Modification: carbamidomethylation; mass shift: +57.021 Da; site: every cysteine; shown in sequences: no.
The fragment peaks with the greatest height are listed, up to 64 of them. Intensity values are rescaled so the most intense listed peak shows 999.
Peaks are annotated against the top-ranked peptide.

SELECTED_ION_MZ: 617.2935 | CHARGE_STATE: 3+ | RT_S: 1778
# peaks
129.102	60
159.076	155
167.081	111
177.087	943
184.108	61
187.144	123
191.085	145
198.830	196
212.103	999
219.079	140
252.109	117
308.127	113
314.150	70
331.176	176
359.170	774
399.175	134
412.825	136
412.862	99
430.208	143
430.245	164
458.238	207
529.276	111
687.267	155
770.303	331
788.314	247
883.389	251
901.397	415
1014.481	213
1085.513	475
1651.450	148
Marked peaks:
177.087,y2
308.127,y3
252.109,b3
399.175,b4
687.267,b7
788.314,b8
901.397,b9
1014.481,b10
1085.513,b11
159.076,y2-H2O
191.085,b4-H2O^2
770.303,b8-H2O
883.389,b9-H2O
184.108,internal PN-CO
212.103,internal PN
219.079,internal MS
359.170,internal PNF
430.208,internal APNF
458.238,internal PNFV
Peptide: GGHFCGATLIAPNFVMSA
Confidence in the match: 0.99
Elemental formula: C82H124N22O23S2; Precursor mass error: -3.5 ppm; Bond coverage: 9 of 17; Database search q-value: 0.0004; From protein: Neutrophil elastase (ELANE, P08246); Protein positions: 51-68; Species: Homo sapiens; Order not shown by the fragments: G1-H3, C5-A7, P12-V15, S17-A18

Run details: Source species: Homo sapiens. Sample details: material: neutrophil extracellular trap proteins (nuclease-released); treatment: PMA (phorbol 12-myristate 13-acetate); dose: 50 nM; time: 4 h stimulation; medium: RPMI 1640 with 2% human AB serum. The protease used was trypsin. Tandem mass spectra were obtained on Q Exactive.